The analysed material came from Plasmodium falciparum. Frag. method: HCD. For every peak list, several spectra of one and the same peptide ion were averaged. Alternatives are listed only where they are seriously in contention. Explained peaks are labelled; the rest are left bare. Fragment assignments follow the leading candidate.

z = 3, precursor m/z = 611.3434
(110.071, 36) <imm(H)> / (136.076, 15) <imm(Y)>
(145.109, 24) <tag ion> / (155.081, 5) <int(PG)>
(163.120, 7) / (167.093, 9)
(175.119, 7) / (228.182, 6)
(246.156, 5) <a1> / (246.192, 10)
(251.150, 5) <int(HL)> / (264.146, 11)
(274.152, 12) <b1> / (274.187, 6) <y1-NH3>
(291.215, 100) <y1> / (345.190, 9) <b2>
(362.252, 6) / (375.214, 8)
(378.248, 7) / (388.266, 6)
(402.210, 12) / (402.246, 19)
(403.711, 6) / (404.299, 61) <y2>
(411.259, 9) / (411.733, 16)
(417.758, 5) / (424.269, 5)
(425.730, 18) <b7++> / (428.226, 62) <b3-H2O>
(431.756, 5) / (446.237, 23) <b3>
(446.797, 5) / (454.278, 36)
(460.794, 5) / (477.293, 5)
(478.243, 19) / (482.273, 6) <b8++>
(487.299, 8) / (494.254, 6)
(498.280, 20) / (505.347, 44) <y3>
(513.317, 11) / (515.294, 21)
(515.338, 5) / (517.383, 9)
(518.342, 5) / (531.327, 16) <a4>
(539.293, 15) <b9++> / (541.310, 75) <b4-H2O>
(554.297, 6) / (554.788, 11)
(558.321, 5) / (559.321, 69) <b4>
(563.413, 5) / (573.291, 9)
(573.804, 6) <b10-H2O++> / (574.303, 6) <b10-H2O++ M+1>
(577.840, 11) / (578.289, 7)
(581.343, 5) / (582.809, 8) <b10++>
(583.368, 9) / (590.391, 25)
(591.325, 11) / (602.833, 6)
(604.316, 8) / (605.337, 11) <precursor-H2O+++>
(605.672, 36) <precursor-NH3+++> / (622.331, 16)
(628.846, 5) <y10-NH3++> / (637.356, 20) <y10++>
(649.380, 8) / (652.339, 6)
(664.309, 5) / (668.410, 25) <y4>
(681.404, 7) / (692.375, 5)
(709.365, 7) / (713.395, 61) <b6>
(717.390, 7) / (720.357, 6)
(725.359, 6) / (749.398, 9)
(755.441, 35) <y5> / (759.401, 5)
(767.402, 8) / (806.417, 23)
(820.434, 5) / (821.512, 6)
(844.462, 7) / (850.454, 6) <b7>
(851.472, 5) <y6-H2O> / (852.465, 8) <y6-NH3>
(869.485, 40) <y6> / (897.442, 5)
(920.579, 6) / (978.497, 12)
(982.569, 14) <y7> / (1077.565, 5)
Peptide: [+144.1021]-EATIPGHLNSYTIK[+144.1021] (0.99)
PTMs: an iTRAQ 4-plex tag on the N-terminus and an iTRAQ 4-plex tag on K14
Molecular formula: C77[13C]6H134N20[15N]2O24
Matched intensity: 60%
Bonds covered: 12 of 13
Order not fixed by the main ion series: P5-G6